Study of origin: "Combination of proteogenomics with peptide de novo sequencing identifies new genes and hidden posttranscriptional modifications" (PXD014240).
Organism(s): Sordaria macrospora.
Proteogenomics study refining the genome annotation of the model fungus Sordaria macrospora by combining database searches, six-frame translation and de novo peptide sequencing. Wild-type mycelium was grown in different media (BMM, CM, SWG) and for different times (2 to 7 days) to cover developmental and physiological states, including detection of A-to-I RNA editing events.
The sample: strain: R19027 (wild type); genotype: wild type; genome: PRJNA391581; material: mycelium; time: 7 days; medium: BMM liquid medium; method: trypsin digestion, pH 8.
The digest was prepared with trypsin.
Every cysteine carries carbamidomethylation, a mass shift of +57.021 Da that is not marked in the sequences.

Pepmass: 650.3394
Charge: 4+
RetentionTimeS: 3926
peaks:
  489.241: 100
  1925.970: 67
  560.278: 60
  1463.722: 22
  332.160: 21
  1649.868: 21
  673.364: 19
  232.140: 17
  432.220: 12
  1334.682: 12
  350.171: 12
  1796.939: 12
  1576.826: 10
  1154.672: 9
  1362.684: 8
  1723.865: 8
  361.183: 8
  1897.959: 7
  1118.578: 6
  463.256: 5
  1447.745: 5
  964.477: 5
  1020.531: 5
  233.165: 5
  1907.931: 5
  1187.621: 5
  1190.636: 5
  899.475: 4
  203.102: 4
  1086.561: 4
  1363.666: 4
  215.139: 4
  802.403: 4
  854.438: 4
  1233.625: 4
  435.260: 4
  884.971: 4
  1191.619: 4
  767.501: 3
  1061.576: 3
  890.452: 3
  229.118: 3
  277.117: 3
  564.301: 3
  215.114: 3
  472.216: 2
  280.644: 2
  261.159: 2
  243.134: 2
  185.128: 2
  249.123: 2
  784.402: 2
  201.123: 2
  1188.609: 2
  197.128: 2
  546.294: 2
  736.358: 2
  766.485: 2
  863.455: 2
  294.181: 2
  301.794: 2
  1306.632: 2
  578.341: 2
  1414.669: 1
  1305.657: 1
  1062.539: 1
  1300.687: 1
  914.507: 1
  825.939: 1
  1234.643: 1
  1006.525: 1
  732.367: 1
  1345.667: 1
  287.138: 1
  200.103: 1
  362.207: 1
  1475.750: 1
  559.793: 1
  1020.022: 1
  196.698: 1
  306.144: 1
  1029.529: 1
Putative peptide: TTFITGDKRPNLFTGFELAGAEGR
Posterior probability: 99%
Mods: none; Monoisotopic mass: 2597.3238 Da; Explained intensity: 74%; Source protein: Large ribosomal subunit protein uL4m (SMACR_07045, A0A8S9A1H0); Precursor neutral mass: 2597.328 Da; Stretches of unproven order: G6-D7, K8-R9, P10-G15, G23-R24
Assignments: internal LA = 185.128 | internal IT-H2O = 197.128 | internal AGA = 200.103 | b2 = 203.102 | y2-NH3 = 215.114 | internal IT = 215.139 | y2 = 232.140 | internal FI-CO = 233.165 | internal EL = 243.134 | internal TF = 249.123 | internal FI = 261.159 | internal FE = 277.117 | y6^2+ = 280.644 | internal FTG = 306.144 | b3-H2O = 332.160 | b3 = 350.171 | y3 = 361.183 | internal TFI = 362.207 | y4 = 432.220 | a4 = 435.260 | b4 = 463.256 | y5-NH3 = 472.216 | y5 = 489.241 | b5-H2O = 546.294 | y6 = 560.278 | b5 = 564.301 | y7 = 673.364 | y14-H2O^2+ = 732.367 | b7 = 736.358 | y8-H2O = 784.402 | y8 = 802.403 | b16-NH3^2+ = 890.452 | b18^2+ = 1020.022 | b9 = 1020.531 | y14-H2O = 1463.722 | b15 = 1649.868 | b16 = 1796.939 | b17 = 1925.970